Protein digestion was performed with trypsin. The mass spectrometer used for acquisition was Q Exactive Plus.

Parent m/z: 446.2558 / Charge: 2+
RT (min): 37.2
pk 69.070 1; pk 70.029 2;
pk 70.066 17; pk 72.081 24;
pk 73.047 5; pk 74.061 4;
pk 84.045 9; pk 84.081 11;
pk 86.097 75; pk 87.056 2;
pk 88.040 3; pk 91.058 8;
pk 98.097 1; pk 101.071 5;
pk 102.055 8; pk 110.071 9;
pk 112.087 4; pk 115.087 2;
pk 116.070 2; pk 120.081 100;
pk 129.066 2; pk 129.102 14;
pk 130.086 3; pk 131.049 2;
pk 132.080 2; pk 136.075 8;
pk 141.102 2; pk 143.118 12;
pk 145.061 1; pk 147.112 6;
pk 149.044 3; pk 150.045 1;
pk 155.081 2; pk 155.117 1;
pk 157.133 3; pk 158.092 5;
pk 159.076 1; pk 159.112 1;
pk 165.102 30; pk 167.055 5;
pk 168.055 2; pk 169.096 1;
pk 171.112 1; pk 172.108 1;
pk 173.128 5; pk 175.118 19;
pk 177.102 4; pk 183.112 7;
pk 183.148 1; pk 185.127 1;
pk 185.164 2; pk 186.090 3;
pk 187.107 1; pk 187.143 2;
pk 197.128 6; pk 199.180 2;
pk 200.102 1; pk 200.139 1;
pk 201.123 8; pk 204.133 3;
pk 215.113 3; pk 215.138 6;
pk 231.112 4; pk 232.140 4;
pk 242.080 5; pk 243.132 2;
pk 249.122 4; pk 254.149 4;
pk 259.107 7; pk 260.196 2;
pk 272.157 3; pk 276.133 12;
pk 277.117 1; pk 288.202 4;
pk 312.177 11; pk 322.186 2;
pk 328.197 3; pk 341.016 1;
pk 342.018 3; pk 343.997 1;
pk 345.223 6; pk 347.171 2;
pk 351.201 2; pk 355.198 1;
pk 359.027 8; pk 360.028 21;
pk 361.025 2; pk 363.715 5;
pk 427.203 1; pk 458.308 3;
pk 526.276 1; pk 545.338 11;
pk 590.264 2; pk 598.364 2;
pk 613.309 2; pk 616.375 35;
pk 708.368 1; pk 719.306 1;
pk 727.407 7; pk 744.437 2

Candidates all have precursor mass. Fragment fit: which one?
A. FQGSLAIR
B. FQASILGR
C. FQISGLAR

Choose B, FQASILGR. b and y ions matched: 5 for A, 9 for B and 4 for C.

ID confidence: 99%
Ion assignments: imm. Q-NH3 at 84.05, imm. L/I at 86.10, imm. Q at 101.07, imm. R-NH3 at 112.09, imm. F at 120.08, int(LG-CO) at 143.12, y1-NH3 at 158.09, int(AS) at 159.08, int(LG) at 171.11, int(QA-CO) at 172.11, int(SI-CO) at 173.13, y1 at 175.12, int(SI-H2O) at 183.11, int(QA) at 200.10, int(SI) at 201.12, y2-NH3 at 215.11, y2 at 232.14, int(ASI-H2O) at 254.15, b2-NH3 at 259.11, int(ASI) at 272.16, b2 at 276.13, y3-NH3 at 328.20, y3 at 345.22, b3 at 347.17, y7-H2O 2+ at 363.72, y4 at 458.31, y5 at 545.34, y6-H2O at 598.36, y6 at 616.38, y7-NH3 at 727.41, y7 at 744.44